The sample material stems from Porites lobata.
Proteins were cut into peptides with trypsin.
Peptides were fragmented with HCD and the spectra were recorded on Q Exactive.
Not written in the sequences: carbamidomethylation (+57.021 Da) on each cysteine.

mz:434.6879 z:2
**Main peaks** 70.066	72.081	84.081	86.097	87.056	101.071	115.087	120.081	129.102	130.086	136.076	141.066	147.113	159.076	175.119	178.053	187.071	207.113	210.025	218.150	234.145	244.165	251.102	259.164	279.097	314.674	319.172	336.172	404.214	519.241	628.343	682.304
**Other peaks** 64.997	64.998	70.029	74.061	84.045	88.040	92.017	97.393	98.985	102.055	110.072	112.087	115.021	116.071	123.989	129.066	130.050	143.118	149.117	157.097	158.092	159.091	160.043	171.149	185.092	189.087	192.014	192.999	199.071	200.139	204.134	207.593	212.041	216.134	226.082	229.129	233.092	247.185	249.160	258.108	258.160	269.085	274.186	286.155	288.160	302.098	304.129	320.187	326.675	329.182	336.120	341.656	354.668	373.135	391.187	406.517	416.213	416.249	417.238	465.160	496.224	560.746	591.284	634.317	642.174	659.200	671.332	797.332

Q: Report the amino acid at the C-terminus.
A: Lysine, i.e. K.

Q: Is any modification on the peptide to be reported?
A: No, nothing to report.

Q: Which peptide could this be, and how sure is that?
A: ADYDGEAK
Conf.: 99%
Lower-ranked matches: none

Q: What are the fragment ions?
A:
imm(E-H2O) 84.05
imm(K-NH3) 84.08
imm(D) 88.04
imm(E) 102.06
y1-H2O+ 129.10
y1-NH3+ 130.09
imm(Y) 136.08
y1+ 147.11
a2+ 159.08
b2+ 187.07
y2-H2O+ 200.14
y2+ 218.15
internal-GEA 258.11
internal-DGE 302.10
y3-H2O+ 329.18
internal-YDG 336.12
y6++ 341.66
internal-DGEA 373.14
y4+ 404.21
b4+ 465.16
y5+ 519.24
y6+ 682.30
y7+ 797.33

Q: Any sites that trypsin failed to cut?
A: It has none.

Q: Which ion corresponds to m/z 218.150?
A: m/z 218.150 is assigned as y2+, that is, the last 2 residues (AK), charge 1+.

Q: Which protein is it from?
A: Protein disulfide-isomerase (PLOB_00012322, A0ABN8QYD3), residues 215 to 222.